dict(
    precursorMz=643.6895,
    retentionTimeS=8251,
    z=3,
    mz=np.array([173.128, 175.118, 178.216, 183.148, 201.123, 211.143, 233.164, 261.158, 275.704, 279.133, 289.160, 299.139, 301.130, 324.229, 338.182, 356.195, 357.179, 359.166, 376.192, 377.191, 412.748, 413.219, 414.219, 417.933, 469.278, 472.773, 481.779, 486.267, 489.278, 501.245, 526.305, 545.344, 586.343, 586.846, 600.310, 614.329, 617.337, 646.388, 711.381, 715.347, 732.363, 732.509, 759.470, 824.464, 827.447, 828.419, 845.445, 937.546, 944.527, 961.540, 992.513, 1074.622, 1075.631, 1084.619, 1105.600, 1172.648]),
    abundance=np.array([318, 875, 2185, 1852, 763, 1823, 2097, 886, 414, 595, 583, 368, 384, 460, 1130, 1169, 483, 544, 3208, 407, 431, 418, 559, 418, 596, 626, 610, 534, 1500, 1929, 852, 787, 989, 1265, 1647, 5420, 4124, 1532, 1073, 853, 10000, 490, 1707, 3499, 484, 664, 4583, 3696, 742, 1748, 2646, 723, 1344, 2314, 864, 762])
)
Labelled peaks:
y6: 732.363
b5: 614.329
y7: 845.445
y5: 617.337
b8: 937.546
b7: 824.464
y3: 376.192
y8: 992.513
b9: 1084.619
int(LF-CO): 233.164
b4: 501.245
int(LP-CO): 183.148
int(LP): 211.143
y5-NH3: 600.310
y4: 489.278
b6^2: 356.195
b3: 338.182
b6: 711.381
int(LF): 261.158
y1: 175.118
y9: 1105.600
b2: 201.123
y7-NH3: 828.419
b8^2: 469.278
y2: 289.160
y7-H2O^2: 414.219
y3-NH3: 359.166
int(IDQ): 357.179
int(LPI): 324.229
int(HY): 301.130
a2: 173.128
Candidates, best first:
#1 TVHYLPILFIDQLSNR - 99%
Modified residues: none
Chemical formula: C90H141N23O24
Mass error: -2.8 ppm
Matched intensity: 74%
Protein's organism: Homo sapiens
Measured neutral mass: 1928.047 Da
Order not fixed by the main ion series: T1-V2

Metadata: The sample comes from Homo sapiens. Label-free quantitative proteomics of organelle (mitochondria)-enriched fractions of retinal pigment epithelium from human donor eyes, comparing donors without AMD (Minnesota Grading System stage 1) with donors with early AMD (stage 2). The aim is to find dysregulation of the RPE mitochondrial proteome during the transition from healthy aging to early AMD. Sample conditions: material: retinal pigment epithelium, organelle-enriched fraction; clinical group: early AMD (Minnesota Grading System stage 2). Digest: trypsin. Note that the instrument was Orbitrap Fusion Lumos.